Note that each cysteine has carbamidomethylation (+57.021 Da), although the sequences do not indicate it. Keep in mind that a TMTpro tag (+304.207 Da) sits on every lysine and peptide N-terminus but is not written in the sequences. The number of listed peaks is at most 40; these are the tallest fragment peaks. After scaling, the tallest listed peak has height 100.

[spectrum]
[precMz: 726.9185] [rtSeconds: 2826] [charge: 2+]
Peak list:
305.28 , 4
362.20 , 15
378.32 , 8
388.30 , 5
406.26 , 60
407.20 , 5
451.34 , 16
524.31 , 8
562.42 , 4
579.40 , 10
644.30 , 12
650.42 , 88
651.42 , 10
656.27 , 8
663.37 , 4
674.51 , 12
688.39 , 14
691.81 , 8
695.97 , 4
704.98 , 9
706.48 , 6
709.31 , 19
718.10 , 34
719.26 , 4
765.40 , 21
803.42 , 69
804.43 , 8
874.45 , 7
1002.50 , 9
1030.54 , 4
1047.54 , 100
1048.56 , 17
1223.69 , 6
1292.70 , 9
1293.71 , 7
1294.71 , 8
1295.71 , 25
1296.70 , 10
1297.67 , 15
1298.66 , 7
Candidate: TPGQN[+0.9840]AQK, secure
Formula: C50[13C]14H107N13[15N]4O20
Precursor error: -0.3 ppm
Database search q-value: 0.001
Protein match: Eukaryotic translation initiation factor 4 gamma 2 (EIF4G2, P78344)
Protein positions: 42-49
Neutral mass: 1451.822 Da
Order not shown by the fragments: P2-Q4
Peak labels:
- 451.34: y1
- 579.40: y2
- 650.42: y3
- 765.40: y4
- 1047.54: y7
- 524.31: y7 2+
- 406.26: b1
- 688.39: b4
- 803.42: b5
- 874.45: b6
- 1002.50: b7
- 562.42: y2-NH3
- 1030.54: y7-NH3
- 378.32: a1
- 718.10: p-H2O 2+
- 407.20: b1 isotope
- 651.42: y3 isotope
- 804.43: b5 isotope
- 1048.56: y7 isotope

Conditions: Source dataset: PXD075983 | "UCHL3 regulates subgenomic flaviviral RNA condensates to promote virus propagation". This sample is of Homo sapiens origin. Sample conditions: strain: HEK293; material: streptavidin pulldown of cell lysate; extract: biotinylated proteins (BASU proximity labelling, streptavidin enrichment); mixed conditions: ZIKV sfRNA-BoxB or control RNA motif, Zika virus or mock infection. Digested with trypsin. Which instrument and fragmentation? Q Exactive HF and CID. Fragment tolerance: 0.5 m/z.